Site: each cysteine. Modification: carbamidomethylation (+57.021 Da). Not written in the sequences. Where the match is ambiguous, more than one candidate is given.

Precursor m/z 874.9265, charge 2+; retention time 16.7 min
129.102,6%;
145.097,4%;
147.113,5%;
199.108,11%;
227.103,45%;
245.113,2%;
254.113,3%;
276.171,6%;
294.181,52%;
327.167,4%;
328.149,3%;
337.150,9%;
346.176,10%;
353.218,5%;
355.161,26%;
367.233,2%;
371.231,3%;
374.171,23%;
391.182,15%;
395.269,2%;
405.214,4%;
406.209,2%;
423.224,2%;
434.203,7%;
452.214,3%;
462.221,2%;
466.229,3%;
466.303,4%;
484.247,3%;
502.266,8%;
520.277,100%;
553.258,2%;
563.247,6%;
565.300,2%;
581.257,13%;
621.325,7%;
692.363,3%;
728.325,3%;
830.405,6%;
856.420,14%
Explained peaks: 147.113 = y1, 294.181 = y2, 423.224 = y3, 728.325 = b14++, 129.102 = y1-H2O, 276.171 = y2-H2O, 405.214 = y3-H2O
Call: RIGQEVDGEAVGDEFK, 0.60
Measured neutral mass: 1747.838 Da

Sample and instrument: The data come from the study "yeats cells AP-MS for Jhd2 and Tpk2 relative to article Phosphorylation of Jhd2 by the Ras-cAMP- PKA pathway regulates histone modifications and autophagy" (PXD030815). Biological source: Saccharomyces cerevisiae. The sample: material: affinity-purified protein complexes from cell lysate; medium: YPD rich medium; time: grown to OD600 1.0; extract: anti-FLAG or IgG bead affinity purification, on-bead trypsin digest. Proteins were proteolysed with trypsin. Acquisition details: instrument Q Exactive HF, fragmentation HCD.